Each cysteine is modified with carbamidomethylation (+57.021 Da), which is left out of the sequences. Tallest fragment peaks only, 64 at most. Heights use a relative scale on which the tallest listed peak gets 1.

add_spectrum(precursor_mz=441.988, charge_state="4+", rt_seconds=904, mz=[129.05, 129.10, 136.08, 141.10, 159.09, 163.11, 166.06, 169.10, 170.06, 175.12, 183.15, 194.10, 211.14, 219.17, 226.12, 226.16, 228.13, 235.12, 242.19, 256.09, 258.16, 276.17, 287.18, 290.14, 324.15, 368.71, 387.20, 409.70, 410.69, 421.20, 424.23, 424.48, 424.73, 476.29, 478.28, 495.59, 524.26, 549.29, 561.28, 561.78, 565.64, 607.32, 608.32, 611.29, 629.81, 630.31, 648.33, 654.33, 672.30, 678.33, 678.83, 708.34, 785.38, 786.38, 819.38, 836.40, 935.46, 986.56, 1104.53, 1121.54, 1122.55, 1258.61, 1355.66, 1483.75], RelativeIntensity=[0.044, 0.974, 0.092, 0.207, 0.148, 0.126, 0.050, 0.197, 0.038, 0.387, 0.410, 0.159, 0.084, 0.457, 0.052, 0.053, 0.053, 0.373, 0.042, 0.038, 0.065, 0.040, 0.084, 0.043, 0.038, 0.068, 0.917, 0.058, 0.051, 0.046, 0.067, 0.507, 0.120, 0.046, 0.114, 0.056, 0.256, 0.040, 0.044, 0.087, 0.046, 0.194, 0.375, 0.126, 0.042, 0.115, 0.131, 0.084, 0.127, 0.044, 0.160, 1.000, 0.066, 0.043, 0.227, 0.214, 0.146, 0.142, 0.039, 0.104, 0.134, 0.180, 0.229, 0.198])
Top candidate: APIKPHWVQPSHPDR (0.99)
Chemical formula: C81H121N25O20
Bond coverage: 14 of 14
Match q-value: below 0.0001
Protein: Post-SET domain-containing protein (SMACR_00007, A0A8S8ZET3)
Protein positions: 2-16
Species: Sordaria macrospora
Measured neutral mass: 1763.923 Da
Residues whose order the peaks leave open: none
Peak assignments: 141.10 -> a2; 159.09 -> imm(W); 169.10 -> b2; 175.12 -> y1; 183.15 -> PI-CO internal; 194.10 -> y3++; 211.14 -> PI internal; 226.12 -> QP internal; 226.16 -> KP internal; 228.13 -> VQ internal; 235.12 -> PH internal; 242.19 -> IK internal; 290.14 -> y2; 324.15 -> HW internal; 387.20 -> y3; 409.70 -> y7-H2O++; 421.20 -> PHW internal; 424.23 -> y14++++; 476.29 -> IKPH internal; 524.26 -> y4; 549.29 -> KPHW internal; 561.28 -> y9++; 611.29 -> y5; 629.81 -> y10++; 678.33 -> y11++; 708.34 -> y6; 819.38 -> y7-NH3; 836.40 -> y7; 935.46 -> y8; 1104.53 -> y9-NH3; 1121.54 -> y9; 1258.61 -> y10; 1355.66 -> y11; 1483.75 -> y12

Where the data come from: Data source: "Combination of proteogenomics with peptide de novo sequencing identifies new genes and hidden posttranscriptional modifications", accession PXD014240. The sample under study is from Sordaria macrospora. Experimental condition: strain: R19027 (wild type); genotype: wild type; genome: PRJNA391581; material: mycelium; time: 7 days; medium: BMM liquid medium; method: trypsin digestion, pH 8. Protease used: trypsin.